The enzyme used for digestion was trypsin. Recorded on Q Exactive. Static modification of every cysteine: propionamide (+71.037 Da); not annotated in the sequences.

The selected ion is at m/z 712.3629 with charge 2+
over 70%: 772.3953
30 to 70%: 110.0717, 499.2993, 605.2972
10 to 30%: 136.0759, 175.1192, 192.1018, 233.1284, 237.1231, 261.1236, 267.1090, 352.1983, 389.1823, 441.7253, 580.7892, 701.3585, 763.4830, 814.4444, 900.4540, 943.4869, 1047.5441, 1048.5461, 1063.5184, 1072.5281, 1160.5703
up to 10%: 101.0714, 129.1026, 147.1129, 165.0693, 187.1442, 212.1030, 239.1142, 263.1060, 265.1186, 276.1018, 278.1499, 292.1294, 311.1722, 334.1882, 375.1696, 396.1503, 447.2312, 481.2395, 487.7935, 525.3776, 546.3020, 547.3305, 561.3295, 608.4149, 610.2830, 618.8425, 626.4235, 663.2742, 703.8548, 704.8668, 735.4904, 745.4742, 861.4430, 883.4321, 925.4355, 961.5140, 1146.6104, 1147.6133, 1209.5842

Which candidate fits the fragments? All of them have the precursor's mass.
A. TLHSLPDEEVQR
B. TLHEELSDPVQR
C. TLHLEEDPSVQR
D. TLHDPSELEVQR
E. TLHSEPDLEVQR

B
b and y ions that find a matching peak: 5 for A, 12 for B, 6 for C, 5 for D and 5 for E.

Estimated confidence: firm
Fragment matches: 101.0714 (Q immonium) | 110.0717 (H immonium) | 175.1192 (y1) | 187.1442 (a2) | 334.1882 (b3-H2O) | 352.1983 (b3) | 396.1503 (int(HEE)) | 481.2395 (b4) | 499.2993 (y4) | 605.2972 (y10++) | 610.2830 (b5) | 701.3585 (y6) | 703.8548 (p-NH3++) | 814.4444 (y7) | 925.4355 (b8) | 943.4869 (y8) | 1072.5281 (y9) | 1209.5842 (y10)